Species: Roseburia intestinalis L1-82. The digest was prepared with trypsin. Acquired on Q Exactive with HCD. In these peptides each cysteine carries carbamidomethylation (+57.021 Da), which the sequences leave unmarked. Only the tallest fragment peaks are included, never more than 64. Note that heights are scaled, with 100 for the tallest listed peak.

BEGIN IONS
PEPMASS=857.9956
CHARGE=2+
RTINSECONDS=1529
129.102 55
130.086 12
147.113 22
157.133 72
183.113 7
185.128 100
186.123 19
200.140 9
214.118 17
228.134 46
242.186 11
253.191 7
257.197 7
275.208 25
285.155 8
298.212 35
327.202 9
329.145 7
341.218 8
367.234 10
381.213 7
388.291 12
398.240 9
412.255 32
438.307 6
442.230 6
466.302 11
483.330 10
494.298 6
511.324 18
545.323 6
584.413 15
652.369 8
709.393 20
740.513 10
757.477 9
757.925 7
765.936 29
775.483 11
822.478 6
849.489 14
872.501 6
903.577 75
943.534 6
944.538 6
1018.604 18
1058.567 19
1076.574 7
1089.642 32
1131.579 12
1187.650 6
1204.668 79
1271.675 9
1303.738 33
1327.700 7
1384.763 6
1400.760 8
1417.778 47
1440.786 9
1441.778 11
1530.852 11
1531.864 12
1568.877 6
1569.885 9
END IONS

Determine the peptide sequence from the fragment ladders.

With a charge of 2+, the precursor at m/z 857.9956 amounts to 1713.977 Da as a neutral molecule.

y ions in order from the C-terminus, measured from water plus a proton (19.018):
y1 147.113: +128.095 = K
y2 275.208: +128.095 = K
y3 388.291: +113.083 = L/I
y5 584.413: +196.122 = a gap that may be P + V (this step gives no order)
y6 740.513: +156.100 = R
y7 903.577: +163.064 = Y
y8 1018.604: +115.027 = D
y9 1089.642: +71.038 = A
y10 1204.668: +115.026 = D
y11 1303.738: +99.070 = V
y12 1417.778: +114.040 = N
y13 1530.852: +113.074 = L/I
Last y -> MH+ (whole peptide): 184.13 = a gap that may be A + L/I (this step gives no order)

The b-ion series, read from the N-terminus, with a start of 1.007 (one proton):
b2 185.128: +184.121 = a gap that may be A + L/I (this step gives no order)
b3 298.212: +113.084 = L/I
b4 412.255: +114.043 = N
b5 511.324: +99.069 = V
b? 1131.579: +620.255 = an unread stretch
b? 1327.700: +196.121 = a gap that may be P + V (this step gives no order)
b? 1440.786: +113.086 = L/I
b? 1568.877: +128.091 = K
Final b -> MH+ less water: 128.10 = K

Together the steps give <184.121>LNVDADYR<196.121>LKK, with each open stretch written as its mass. L = Leu or Ile.

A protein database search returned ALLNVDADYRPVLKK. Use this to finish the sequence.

AL weighs 184.121, for the gap of 184.121.
PV weighs 196.121, for the gap of 196.121.
Total: 1713.978 Da calculated, 1713.977 Da from the precursor.

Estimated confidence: almost certain
Assignments:
y1-H2O	129.10
y1-NH3	130.09
y1	147.11
a2	157.13
b2	185.13
internal NV-CO	186.12
internal LN-CO	200.14
internal NV	214.12
internal LN	228.13
internal LK	242.19
y2-H2O	257.20
y2	275.21
b3	298.21
internal LNV	327.20
internal NVD	329.15
internal LLN	341.22
y3	388.29
b4	412.26
internal PVLK	438.31
internal LNVD	442.23
a5	483.33
b5-NH3	494.30
b5	511.32
y9++	545.32
y5	584.41
y11++	652.37
y12++	709.39
y6	740.51
y13++	765.94
y14++	822.48
p-NH3++	849.49
y7	903.58
y8	1018.60
y9	1089.64
b10	1131.58
y10-NH3	1187.65
y10	1204.67
y11	1303.74
b12	1327.70
y12-NH3	1400.76
y12	1417.78
b13	1440.79
b13 13C	1441.78
y13	1530.85
y13 13C	1531.86
b14	1568.88
b14 13C	1569.89